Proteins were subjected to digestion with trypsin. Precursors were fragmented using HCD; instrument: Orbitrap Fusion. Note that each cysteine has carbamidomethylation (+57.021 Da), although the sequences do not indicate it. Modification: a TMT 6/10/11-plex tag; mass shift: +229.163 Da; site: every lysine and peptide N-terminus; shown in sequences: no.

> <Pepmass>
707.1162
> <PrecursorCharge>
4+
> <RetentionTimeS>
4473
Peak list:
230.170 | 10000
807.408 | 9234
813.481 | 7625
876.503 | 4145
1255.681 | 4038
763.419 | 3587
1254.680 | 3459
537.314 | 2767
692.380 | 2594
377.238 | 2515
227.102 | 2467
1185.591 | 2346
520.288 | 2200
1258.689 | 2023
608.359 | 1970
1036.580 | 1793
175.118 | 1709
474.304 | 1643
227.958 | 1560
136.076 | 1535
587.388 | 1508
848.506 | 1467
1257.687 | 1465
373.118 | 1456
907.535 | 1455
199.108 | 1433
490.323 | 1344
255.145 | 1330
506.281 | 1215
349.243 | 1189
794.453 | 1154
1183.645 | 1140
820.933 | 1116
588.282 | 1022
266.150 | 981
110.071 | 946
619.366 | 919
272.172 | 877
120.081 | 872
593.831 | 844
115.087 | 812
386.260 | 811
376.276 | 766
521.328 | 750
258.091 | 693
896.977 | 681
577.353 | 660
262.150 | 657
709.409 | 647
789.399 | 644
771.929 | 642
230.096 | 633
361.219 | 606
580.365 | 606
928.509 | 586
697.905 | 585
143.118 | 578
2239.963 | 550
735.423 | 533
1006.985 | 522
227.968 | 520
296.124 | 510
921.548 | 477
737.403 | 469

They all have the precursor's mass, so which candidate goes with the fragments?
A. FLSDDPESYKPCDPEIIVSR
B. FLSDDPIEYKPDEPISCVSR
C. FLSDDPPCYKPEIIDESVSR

Answer: A
Matched b and y ions: 17 for A, 8 for B and 8 for C.

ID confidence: 0.99
Peak identities: 120.081 imm F, 136.076 imm Y, 175.118 y1, 199.108 int(PE-CO), 227.102 int(PE), 230.096 int(PC-CO), 230.170 tag ion, 258.091 int(PC), 262.150 y2, 349.243 a1, 361.219 y3, 373.118 int(PCD), 377.238 b1, 474.304 y4, 490.323 b2, 521.328 int(YK), 577.353 b3, 587.388 y5, 608.359 int(SYK), 692.380 b4, 737.403 int(ESYK), 763.419 y11-NH3^2+, 771.929 y11^2+, 789.399 b5-H2O, 807.408 b5, 813.481 y7, 820.933 b10^2+, 896.977 y13^2+, 928.509 y8, 1006.985 b13^2+, 1185.591 y10